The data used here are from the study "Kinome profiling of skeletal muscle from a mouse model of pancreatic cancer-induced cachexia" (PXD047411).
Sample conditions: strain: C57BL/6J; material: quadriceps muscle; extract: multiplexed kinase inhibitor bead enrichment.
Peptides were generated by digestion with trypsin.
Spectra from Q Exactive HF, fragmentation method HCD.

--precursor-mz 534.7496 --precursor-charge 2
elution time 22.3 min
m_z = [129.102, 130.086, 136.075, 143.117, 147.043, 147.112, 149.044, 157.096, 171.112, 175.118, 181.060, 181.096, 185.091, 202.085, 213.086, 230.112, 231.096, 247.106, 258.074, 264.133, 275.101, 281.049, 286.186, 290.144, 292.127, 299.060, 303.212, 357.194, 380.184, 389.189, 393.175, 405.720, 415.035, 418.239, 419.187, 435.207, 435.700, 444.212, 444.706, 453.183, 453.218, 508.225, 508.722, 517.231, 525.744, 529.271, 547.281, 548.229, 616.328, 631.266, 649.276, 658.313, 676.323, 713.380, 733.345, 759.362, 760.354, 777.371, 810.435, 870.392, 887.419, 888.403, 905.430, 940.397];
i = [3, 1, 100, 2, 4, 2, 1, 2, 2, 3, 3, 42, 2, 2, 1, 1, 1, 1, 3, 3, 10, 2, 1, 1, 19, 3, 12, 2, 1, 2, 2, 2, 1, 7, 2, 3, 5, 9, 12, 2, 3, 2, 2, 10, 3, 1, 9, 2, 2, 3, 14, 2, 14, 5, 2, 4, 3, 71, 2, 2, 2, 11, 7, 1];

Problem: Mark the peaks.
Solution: 147.112 y1 +K, 303.212 y2 +R, 418.239 y3 +D, 547.281 y4 +E, 676.323 y5 +E, 777.371 y6 +T, 389.189 y6 2+, 905.430 y7 +Q, 453.218 y7 2+, 292.127 b2 +YQ, 393.175 b3 +T, 129.102 y1-H2O, 130.086 y1-NH3, 286.186 y2-NH3, 529.271 y4-H2O, 658.313 y5-H2O, 759.362 y6-H2O, 380.184 y6-H2O 2+, 887.419 y7-H2O, 888.403 y7-NH3, 444.212 y7-H2O 2+, 444.706 y7-NH3 2+, 275.101 b2-NH3, 453.183 b7-NH3 2+, 264.133 a2, 525.744 p-H2O 2+, 213.086 TE-H2O internal, 230.112 QT internal, 231.096 TE internal, 136.075 immonium Y

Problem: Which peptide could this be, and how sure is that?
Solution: YQTEEDRK (almost certain)

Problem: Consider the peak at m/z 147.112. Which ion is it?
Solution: Ion: y1. m/z: 147.112. Corresponds to the last residue (K), charge 1+.

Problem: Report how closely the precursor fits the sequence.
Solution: A theoretical m/z of 534.7515 puts the error at -3.5 ppm.